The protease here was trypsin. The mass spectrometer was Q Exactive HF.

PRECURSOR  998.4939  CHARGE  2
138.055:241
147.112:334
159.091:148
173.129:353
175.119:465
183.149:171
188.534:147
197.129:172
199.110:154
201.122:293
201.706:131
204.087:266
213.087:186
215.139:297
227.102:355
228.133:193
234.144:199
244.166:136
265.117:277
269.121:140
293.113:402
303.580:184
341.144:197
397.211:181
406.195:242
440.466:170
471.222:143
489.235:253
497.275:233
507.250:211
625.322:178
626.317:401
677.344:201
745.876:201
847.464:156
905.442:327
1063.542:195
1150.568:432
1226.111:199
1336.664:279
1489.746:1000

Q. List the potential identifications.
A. EYLTPELSSEVQSLWSK, probable, 90%

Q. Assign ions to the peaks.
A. 147.112 y1 +K; 234.144 y2 +S; 847.464 y7; 1063.542 y9 +SE; 1150.568 y10 +S; 1489.746 y13 +PEL; 293.113 b2 +EY; 406.195 b3 +L; 507.250 b4 +T; 489.235 b4-18; 265.117 a2; 159.091 W immonium